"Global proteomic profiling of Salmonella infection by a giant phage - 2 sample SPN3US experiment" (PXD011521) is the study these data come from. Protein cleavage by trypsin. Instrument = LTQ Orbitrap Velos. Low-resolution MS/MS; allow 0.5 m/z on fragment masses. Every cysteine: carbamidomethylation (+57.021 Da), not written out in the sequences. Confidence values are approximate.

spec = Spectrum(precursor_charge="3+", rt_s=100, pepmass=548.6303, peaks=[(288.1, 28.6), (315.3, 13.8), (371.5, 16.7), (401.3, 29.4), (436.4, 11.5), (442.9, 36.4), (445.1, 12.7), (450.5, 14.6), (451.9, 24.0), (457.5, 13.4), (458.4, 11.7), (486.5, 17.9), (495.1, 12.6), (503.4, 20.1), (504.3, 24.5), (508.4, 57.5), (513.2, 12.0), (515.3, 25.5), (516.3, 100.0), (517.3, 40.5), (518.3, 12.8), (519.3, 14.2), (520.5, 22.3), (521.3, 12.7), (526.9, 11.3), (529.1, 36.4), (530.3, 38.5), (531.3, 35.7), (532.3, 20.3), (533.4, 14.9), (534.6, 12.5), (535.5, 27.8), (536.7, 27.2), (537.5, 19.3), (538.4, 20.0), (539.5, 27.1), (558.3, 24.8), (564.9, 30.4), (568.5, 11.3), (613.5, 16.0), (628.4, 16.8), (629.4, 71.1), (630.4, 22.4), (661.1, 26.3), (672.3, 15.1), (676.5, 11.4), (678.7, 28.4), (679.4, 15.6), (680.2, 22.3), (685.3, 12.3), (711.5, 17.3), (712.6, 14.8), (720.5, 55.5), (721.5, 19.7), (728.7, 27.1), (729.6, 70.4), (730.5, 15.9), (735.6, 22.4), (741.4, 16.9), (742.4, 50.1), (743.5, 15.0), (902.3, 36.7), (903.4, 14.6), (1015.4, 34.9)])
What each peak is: y4 516.3 | y5 629.4 | y12^2+ 729.6 | b9^2+ 508.4 | y6 742.4 | y4 M+1 517.3 | b8 902.3 | b8-H2O^2+ 442.9 | b9 1015.4 | b10^2+ 564.9 | y3 401.3 | y2 or a3 288.1 | b5 558.3 | b8^2+ 451.9 | b13^2+ 735.6 | y5 M+1 630.4 | b6 672.3 | y6 M+1 743.5 | b8 M+1 903.4 | b4 445.1 | y7^2+ 436.4
Putative peptide: SVEELNTELLN(+0.98)LLR
ID confidence: 99%
Modifications: deamidation on N11
Molecular formula: C71H122N18O26
Intensity explained: 46%
Bond coverage: 10 of 13
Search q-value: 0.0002
Precursor neutral mass: 1642.869 Da
Stretches of unproven order: S1-V2